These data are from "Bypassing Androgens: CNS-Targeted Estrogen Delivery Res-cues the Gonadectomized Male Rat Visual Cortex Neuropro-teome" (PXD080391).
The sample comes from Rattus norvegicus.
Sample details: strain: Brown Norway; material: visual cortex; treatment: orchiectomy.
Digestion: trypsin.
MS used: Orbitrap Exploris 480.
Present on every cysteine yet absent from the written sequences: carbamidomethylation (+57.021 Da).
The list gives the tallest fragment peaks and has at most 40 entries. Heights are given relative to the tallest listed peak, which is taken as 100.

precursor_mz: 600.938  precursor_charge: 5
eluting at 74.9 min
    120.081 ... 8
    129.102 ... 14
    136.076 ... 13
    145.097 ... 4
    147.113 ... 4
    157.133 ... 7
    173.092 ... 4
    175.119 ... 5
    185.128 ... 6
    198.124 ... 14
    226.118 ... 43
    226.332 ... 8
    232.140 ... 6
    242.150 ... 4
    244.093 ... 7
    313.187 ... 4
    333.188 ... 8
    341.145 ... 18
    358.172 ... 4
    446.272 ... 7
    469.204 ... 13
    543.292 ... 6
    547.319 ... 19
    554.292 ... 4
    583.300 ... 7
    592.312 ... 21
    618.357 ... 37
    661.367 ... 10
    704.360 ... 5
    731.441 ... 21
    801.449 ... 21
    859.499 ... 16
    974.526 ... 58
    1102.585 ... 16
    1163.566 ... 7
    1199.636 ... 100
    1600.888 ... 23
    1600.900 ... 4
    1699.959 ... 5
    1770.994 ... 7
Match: LALENYITALQAVPPRPHHVFNMLKK
How sure: 60%
Lower-ranked matches: none close
Ion assignments: 120.081 F immonium, 129.102 y1-H2O, 136.076 Y immonium, 147.113 y1, 157.133 a2, 185.128 b2, 704.360 b6, 1600.888 y13, 1699.959 y14, 1770.994 y15